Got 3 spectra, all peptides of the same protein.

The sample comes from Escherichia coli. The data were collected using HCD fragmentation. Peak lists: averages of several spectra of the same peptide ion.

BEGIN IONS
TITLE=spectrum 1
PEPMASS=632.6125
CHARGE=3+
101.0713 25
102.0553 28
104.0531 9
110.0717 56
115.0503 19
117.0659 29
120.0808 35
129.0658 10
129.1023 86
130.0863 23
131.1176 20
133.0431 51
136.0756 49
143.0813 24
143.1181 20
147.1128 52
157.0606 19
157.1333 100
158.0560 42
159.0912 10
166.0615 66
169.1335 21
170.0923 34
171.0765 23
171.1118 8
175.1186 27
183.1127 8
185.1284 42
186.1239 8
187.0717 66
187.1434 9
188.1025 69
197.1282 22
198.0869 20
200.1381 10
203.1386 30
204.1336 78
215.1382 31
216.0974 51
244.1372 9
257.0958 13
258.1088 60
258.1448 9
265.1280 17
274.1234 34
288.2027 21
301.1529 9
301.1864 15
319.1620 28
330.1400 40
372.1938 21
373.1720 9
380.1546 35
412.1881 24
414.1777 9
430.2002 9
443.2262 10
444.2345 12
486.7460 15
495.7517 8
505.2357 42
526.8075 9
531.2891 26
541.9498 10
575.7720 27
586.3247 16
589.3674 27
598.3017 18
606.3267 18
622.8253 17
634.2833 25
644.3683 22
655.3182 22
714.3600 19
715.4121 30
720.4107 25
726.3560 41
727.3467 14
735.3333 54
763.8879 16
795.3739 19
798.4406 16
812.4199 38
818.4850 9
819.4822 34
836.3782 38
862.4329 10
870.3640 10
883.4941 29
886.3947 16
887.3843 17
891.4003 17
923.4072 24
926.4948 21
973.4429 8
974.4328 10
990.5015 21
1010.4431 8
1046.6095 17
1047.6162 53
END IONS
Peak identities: {"147.1128": "y1 +K", "204.1336": "y2 +G", "319.1620": "y3 +D", "505.2357": "y4 +W", "634.2833": "y5 +E", "735.3333": "y6 +T", "836.3782": "y7 +T", "923.4072": "y8 +S", "1010.4431": "y9 +S", "185.1284": "b2 +AI", "598.3017": "b5 +FHE", "655.3182": "b6 +G", "726.3560": "b7 +A", "886.3947": "b8 +C(+57.02)", "129.1023": "y1-H2O", "130.0863": "y1-NH3", "186.1239": "y2-H2O", "301.1529": "y3-H2O", "157.1333": "a2", "258.1088": "internal EGA", "414.1777": "internal FHE", "102.0553": "imm. E", "110.0717": "imm. H", "120.0808": "imm. F", "133.0431": "imm. C(cam)", "159.0912": "imm. W", "887.3843": "b8 13C"}
Proposed peptide: AIFHEGAC(+57.02)SSTTEWDGK (99%)

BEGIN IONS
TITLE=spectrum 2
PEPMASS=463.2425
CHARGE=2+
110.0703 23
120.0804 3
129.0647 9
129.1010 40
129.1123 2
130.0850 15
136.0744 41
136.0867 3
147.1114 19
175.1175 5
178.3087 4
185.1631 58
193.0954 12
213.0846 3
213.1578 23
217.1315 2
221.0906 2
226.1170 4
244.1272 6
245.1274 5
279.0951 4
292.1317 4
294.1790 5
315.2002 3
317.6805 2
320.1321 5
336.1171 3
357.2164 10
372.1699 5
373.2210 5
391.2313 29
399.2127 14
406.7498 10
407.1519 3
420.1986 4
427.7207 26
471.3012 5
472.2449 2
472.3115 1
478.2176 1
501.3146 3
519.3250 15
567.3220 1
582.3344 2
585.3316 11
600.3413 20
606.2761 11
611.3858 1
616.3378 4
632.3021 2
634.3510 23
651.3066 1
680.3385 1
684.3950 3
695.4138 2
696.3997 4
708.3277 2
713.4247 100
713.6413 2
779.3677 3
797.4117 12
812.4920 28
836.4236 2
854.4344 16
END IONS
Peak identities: {"147.1114": "y1 +K", "294.1790": "y2 +F", "391.2313": "y3 +P", "519.3250": "y4 +K", "634.3510": "y5 +D", "317.6805": "y5 2+", "797.4117": "y6 +Y", "399.2127": "y6 2+", "854.4344": "y7 +G", "427.7207": "y7 2+", "129.0647": "b2 +AG", "407.1519": "b4 +YD", "632.3021": "b6 +KP", "779.3677": "b7 +F", "129.1010": "y1-H2O", "130.0850": "y1-NH3", "373.2210": "y3-H2O", "501.3146": "y4-H2O", "616.3378": "y5-H2O", "836.4236": "y7-H2O", "336.1171": "internal GYD", "120.0804": "imm. F", "136.0744": "imm. Y"}
Proposed peptide: AGYDKPFK (99%)

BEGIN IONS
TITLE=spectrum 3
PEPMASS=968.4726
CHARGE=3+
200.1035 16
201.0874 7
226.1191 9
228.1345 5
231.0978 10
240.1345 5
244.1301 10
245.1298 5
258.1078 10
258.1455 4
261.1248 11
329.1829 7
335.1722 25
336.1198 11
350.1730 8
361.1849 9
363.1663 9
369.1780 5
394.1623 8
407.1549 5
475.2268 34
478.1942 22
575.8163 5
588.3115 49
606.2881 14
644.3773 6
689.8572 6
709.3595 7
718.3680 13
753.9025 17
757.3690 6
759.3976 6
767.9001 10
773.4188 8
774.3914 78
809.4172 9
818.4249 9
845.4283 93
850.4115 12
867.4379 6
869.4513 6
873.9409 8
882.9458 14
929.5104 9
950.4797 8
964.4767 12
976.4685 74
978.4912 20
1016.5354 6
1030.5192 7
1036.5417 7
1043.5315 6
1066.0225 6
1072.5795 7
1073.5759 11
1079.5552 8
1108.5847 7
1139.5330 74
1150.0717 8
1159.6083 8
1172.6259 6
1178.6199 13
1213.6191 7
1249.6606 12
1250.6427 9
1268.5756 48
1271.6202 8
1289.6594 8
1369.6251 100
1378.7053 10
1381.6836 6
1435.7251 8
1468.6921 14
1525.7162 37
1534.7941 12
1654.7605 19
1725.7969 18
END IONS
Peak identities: {"361.1849": "y3 +RDA", "475.2268": "y4 +N", "588.3115": "y5 +L", "774.3914": "y6 +W", "845.4283": "y7 +A", "976.4685": "y8 +M", "1139.5330": "y9 +Y", "1268.5756": "y10 +E", "1369.6251": "y11 +T", "1468.6921": "y12 +V", "1525.7162": "y13 +G", "1654.7605": "y14 +E", "1725.7969": "y15 +A", "1213.6191": "y21 2+", "200.1035": "b3 +AAG", "363.1663": "b4 +Y", "478.1942": "b5 +D", "606.2881": "b6 +K", "850.4115": "b8 +PF", "1079.5552": "b10 +KT", "1178.6199": "b11 +V", "1249.6606": "b12 +A", "1378.7053": "b13 +E", "689.8572": "b13 2+", "1435.7251": "b14 +G", "718.3680": "b14 2+", "1534.7941": "b15 +V", "767.9001": "b15 2+", "818.4249": "b16 2+ +T", "882.9458": "b17 2+ +E", "964.4767": "b18 2+ +Y", "757.3690": "y6-NH3", "709.3595": "b14-H2O 2+", "809.4172": "b16-H2O 2+", "873.9409": "b17-H2O 2+", "335.1722": "a4", "201.0874": "internal AE", "228.1345": "internal LN", "231.0978": "internal TE", "240.1345": "internal GVT-H2O", "244.1301": "internal DK", "245.1298": "internal PF", "258.1078": "internal AEG", "258.1455": "internal GVT", "336.1198": "internal GYD", "394.1623": "internal TEY", "407.1549": "internal AGYD", "644.3773": "internal PFKTVA"}
Proposed peptide: AAGYDKPFKTVAEGVTEYMAWLNRDA (99%)

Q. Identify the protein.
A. ADP-L-glycero-D-manno-heptose-6-epimerase (hldD, P67910).

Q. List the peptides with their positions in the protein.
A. AIFHEGACSSTTEWDGK (71-87), AAGYDKPFKTVAEGVTEYMAWLNRDA (285-310), AGYDKPFK (286-293).

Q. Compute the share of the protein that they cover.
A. 14%, that is 43 of 310 residues.